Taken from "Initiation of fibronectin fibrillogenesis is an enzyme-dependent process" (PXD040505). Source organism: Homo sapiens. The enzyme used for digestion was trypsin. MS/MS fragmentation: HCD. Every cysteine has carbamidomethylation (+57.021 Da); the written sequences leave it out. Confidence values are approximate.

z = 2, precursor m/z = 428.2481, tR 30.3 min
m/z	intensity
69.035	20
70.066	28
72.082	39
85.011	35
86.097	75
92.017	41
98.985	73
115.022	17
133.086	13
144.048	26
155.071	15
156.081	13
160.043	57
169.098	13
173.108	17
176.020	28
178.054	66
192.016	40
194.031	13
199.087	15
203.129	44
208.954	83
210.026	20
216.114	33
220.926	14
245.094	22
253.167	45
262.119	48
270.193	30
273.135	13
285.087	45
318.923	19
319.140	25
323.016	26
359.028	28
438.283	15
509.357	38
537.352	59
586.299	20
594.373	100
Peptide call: IRPAVGWG, 95%
Modified residues: none
Error: +6.3 ppm
Matched intensity: 38%
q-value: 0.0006
From protein: Lysyl oxidase homolog 3 (LOXL3, P58215)
Organism: Homo sapiens
Neutral mass: 854.482 Da
Cleavage: one end was not made by the enzyme
Assigned peaks: 70.066 is immonium P | 72.082 is immonium V | 86.097 is immonium L/I | 253.167 is b2-17 | 262.119 is y2 | 270.193 is b2 | 319.140 is y3 | 438.283 is b4 | 509.357 is a5 | 537.352 is b5 | 586.299 is y6 | 594.373 is b6